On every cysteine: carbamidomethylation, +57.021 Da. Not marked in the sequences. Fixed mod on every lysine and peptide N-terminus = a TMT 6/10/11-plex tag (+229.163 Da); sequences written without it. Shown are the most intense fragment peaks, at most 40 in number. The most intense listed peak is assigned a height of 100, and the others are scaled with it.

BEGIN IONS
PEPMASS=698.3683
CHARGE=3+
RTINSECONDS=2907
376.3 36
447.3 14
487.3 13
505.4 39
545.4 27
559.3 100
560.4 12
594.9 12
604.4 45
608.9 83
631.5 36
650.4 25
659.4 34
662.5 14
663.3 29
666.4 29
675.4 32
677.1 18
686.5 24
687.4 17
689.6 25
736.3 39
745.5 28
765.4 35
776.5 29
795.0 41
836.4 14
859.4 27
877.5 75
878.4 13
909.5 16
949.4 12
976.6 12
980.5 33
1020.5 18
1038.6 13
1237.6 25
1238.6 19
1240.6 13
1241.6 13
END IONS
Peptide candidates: {"ENSFSADHVTTAVEK": "99%"}
Modifications: only the fixed ones | Elemental formula: C85[13C]8H147N21[15N]2O31 | Calculated monoisotopic mass: 2092.0842 Da | Mass error: -0.6 ppm | Explained intensity: 59% | Source protein: Microtubule-associated protein 9 (MAP9, Q49MG5) | Organism: Homo sapiens | Observed mass: 2092.083 Da | Order not shown by the fragments: E1-D7
Ion assignments:
m/z 559.3: b8++
m/z 608.9: b9++
m/z 877.5: y6+
m/z 604.4: y3+
m/z 795.0: b13++
m/z 505.4: y2+
m/z 736.3: b12-H2O++
m/z 376.3: y1+
m/z 659.4: b10++
m/z 980.5: b7+
m/z 675.4: y4+
m/z 776.5: y5+
m/z 745.5: b12++
m/z 650.4: y10++ or b10-H2O++
m/z 878.4: y6+ M+1
m/z 487.3: y2-H2O+
m/z 976.6: y7+

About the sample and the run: Sample source (organism): Homo sapiens. The sample: run type: fraction series; strain: Jurkat; material: cells; health: T-cell acute lymphoblastic leukemia cell line; time: 4 hours; tmt channels: vehicle (DMSO) x3, ALV1 1 µM, ALV2 1 µM; fraction: 5. Cleavage enzyme: trypsin. Instrument used: Orbitrap Fusion Lumos. Fragmentation used: CID. Fragments were measured at unit resolution, so match them within 0.5 m/z.